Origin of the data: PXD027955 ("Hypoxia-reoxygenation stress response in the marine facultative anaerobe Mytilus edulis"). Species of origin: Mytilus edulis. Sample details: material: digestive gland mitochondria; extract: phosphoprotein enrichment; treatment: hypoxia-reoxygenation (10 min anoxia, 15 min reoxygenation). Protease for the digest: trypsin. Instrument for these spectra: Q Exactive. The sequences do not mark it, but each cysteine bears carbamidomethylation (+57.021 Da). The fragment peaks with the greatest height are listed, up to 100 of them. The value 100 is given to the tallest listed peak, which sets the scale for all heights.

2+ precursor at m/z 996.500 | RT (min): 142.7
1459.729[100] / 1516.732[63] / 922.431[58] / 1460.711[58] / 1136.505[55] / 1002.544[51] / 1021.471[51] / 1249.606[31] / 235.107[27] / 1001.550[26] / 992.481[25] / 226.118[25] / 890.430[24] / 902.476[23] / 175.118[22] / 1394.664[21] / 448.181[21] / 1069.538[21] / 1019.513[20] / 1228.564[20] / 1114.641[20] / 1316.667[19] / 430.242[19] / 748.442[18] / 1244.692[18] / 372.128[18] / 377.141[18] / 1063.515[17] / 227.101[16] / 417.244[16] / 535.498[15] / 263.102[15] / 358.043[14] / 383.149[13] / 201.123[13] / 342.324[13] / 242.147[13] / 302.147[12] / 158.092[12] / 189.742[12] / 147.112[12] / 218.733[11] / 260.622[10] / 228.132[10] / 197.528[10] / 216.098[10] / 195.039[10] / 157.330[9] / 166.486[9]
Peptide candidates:
1. FTNLGPILDMCVVDLER: very strong, 99%
PTMs: only the fixed ones
Chemical formula: C87H142N22O27S2
Theoretical neutral mass: 1990.9856 Da
Intensity explained: 38%
Bonds covered: 9 of 16
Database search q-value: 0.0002
Stretches of unproven order: F1-L4, P6-I7, C11-V13, L15-E16
Matched peaks:
158.092 → y1-NH3
175.118 → y1
417.244 → y3
890.430 → y7
1021.471 → y8
1136.505 → y9
1249.606 → y10
1459.729 → y12
1460.711 → b13
1516.732 → y13